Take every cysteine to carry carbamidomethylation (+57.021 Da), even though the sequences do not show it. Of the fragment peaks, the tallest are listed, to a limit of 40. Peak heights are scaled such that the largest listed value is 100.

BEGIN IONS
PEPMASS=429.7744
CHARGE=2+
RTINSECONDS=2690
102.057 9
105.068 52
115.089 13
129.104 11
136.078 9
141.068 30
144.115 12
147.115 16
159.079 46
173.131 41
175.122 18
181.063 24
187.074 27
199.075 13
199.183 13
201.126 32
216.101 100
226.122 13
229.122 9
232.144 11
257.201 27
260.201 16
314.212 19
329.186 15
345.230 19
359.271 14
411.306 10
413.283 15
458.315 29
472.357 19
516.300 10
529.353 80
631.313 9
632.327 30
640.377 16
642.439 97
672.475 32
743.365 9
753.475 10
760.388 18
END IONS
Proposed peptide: GESIIVIK
Estimated probability: 0.99
Molecular formula: C39H71N9O12; Error: +14.0 ppm; Matched intensity: 19%; Order taken from the database: G1-E2, S3-I4
Interpreted peaks:
147.115  y1
260.201  y2
359.271  y3
472.357  y4
672.475  y6
187.074  b2
129.104  y1-H2O
159.079  a2
102.057  immonium E

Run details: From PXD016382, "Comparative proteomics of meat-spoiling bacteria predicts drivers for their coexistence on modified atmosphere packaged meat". Experimental condition: material: bacterial cells; medium: meat simulation medium; time: exponential growth phase. Peptides were produced with trypsin as the protease. Tandem mass spectra were obtained on Q Exactive HF-X by means of HCD fragmentation.